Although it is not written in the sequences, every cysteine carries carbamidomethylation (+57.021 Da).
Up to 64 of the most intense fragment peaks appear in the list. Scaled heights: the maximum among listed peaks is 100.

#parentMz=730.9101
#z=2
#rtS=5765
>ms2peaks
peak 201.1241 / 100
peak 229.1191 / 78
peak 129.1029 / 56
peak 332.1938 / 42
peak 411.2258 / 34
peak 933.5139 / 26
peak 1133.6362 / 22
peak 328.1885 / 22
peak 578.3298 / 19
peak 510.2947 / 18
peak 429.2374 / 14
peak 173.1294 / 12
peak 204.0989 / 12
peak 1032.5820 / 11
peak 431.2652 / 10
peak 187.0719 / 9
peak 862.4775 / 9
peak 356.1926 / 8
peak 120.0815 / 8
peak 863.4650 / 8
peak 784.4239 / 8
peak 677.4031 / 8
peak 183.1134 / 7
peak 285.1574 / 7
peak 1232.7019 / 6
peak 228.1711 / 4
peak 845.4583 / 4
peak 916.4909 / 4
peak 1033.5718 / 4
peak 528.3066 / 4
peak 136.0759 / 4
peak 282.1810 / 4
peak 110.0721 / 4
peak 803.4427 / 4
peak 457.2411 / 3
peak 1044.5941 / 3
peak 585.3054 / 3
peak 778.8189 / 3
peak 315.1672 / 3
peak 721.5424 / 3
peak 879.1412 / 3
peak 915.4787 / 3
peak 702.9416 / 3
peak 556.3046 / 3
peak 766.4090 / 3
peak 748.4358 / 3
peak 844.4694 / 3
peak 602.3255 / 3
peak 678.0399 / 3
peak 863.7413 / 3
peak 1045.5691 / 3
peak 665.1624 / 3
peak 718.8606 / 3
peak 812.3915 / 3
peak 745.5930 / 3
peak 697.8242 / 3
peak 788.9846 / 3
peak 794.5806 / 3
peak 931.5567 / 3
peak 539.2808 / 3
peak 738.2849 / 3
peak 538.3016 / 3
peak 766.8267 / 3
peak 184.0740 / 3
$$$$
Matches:
#1 DIVTVANAVFVKNA (near certain, 99%)
Theoretical neutral mass: 1459.8035 Da
Protein match: Glia-derived nexin (SERPINE2, P07093)
Species: Homo sapiens
Neutral mass: 1459.806 Da
Peak annotations: 120.0815 (imm. F); 187.0719 (y2-NH3); 201.1241 (a2); 204.0989 (y2); 228.1711 (int VK); 229.1191 (b2); 285.1574 (int VAN); 315.1672 (y3-NH3); 328.1885 (b3); 332.1938 (y3); 356.1926 (int VANA); 411.2258 (b4-H2O); 429.2374 (b4); 431.2652 (y4); 510.2947 (b5-H2O); 528.3066 (b5); 578.3298 (y5); 677.4031 (y6); 748.4358 (y7); 766.4090 (b8-H2O); 784.4239 (b8); 845.4583 (y8-NH3); 862.4775 (y8); 916.4909 (y9-NH3); 933.5139 (y9); 1032.5820 (y10); 1133.6362 (y11); 1232.7019 (y12)

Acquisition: In terms of species, the sample is from Homo sapiens. Sample conditions: material: cells; extract: HLA class I bound peptides (immunoprecipitation); method: Q Exactive. Fragmentation method: HCD.